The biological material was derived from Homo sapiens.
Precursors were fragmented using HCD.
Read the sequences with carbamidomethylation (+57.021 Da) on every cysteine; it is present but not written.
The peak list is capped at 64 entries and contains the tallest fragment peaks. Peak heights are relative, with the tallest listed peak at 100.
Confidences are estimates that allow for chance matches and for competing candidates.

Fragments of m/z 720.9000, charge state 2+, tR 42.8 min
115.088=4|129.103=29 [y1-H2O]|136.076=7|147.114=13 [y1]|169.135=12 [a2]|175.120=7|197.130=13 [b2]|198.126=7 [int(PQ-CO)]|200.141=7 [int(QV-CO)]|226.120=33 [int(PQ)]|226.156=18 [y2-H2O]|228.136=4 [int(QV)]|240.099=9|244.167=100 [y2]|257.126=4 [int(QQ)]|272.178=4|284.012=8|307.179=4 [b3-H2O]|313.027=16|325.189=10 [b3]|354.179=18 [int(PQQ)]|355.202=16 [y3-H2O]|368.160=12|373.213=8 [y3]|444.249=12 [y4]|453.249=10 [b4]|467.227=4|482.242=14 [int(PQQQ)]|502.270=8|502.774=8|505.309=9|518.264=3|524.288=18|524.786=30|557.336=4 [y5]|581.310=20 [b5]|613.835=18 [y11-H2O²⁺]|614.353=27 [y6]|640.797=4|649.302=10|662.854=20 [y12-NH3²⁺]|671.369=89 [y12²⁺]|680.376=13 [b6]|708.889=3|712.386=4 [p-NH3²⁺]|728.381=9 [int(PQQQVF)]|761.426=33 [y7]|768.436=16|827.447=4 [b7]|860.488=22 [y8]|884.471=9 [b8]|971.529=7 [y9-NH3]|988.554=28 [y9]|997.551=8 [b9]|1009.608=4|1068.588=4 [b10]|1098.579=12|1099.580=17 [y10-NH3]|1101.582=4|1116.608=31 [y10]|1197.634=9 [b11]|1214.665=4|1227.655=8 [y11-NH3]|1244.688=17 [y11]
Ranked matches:
1. VPQQQVFGLAEPK (near certain)
PTMs: none; Elemental formula: C66H105N17O19; Monoisotopic mass: 1439.7773 Da; Error: +5.7 ppm; Observed mass: 1439.785 Da; Residues the ladder does not order: none